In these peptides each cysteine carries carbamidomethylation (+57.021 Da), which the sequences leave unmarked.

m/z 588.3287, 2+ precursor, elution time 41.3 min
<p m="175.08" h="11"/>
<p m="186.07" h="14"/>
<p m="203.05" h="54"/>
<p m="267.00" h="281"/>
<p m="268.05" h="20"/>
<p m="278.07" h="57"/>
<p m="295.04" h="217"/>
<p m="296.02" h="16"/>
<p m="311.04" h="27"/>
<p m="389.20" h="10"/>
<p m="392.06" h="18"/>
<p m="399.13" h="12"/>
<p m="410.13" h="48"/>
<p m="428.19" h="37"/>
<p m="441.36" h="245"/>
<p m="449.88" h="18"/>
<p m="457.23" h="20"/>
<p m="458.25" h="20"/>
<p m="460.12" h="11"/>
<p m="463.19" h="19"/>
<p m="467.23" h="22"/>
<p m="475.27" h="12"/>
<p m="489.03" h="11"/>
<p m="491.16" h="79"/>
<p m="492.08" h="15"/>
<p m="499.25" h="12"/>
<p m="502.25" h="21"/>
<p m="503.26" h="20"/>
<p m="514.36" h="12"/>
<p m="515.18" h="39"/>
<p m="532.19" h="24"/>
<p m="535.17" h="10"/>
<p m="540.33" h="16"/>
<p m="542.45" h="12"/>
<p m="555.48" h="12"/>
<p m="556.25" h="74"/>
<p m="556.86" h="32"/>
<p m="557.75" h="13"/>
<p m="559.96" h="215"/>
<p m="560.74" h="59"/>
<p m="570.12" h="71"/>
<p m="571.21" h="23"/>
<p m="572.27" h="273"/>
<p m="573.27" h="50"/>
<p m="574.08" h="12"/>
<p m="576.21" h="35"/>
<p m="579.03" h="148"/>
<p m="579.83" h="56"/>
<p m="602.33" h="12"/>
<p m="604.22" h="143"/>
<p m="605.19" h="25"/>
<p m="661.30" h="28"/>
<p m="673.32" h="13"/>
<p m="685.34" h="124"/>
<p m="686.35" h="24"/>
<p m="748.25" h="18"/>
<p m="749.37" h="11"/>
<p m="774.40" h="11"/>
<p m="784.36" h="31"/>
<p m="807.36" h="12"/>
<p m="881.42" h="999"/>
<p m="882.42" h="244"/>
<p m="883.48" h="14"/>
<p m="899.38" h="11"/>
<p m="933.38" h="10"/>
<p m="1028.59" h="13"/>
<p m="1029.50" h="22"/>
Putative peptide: M(ox)FPVIGSPLAK - 99%
Intensity explained: 71%
Bond coverage: 7 of 10
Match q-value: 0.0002
Observed mass: 1174.643 Da
Residues the ladder does not order: M1-F2, P8-A10
Annotation: y4 428.19; y6 +GS 572.27; y7 +I 685.34; y8 +V 784.36; y9 +P 881.42; y9²⁺ 441.36; b2 +M(ox)F 295.04; b4 +PV 491.16; b5 +I 604.22; b6 +G 661.30; b10 1029.50; y4-H2O 410.13; a2 267.00; a5 576.21; p-H2O²⁺ 579.03; b4 isotope 492.08; y6 isotope 573.27; b5 isotope 605.19; y7 isotope 686.35; y9 isotope 882.42

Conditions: Sample conditions: run type: standard; material: synthetic tryptic peptide pool. The instrument was Orbitrap Fusion ETD, and the fragmentation method was CID. Fragments were measured at unit resolution, so match them within 0.5 m/z. Origin: chemical peptide synthesis.